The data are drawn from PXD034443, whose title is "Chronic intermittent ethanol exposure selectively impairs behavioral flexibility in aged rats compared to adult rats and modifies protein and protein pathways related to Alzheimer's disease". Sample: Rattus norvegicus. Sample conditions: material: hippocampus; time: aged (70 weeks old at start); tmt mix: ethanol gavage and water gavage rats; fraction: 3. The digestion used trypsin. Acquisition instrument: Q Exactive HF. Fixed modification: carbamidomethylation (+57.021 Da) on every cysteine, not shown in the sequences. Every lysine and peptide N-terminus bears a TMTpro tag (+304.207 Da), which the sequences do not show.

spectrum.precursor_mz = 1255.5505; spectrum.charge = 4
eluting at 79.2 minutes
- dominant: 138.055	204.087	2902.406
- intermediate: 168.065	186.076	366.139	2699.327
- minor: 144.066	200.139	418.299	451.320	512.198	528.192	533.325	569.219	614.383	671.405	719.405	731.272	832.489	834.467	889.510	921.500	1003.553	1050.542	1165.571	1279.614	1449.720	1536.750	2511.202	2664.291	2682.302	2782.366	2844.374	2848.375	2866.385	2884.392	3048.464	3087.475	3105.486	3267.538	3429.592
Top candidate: LDWLGNCSGLNDESYGYK with an N-glycan of about 2320 Da, composition not settled
ID confidence: good
Not ruled out: nothing close
Ions assigned: 138.055: oxonium HexNAc fragment, 204.087: oxonium HexNAc, 2902.406: Y1, 366.139: oxonium HexHexNAc, 168.065: oxonium HexNAc-2H2O, 186.076: oxonium HexNAc-H2O, 2699.327: Y0, 3105.486: Y2, 144.066: oxonium HexNAc fragment, 671.405: y3, 451.320: y1, 533.325: b2, 832.489: b4, 3267.538: Y3, 921.500: y5, 1050.542: y6, 834.467: y4, 1279.614: y8, 719.405: b3, 3429.592: Y4, 528.192: oxonium Hex2HexNAc, 1165.571: y7, 418.299: b1, 1536.750: y11, 614.383: y2, 889.510: b5, 1449.720: y10, 1003.553: b6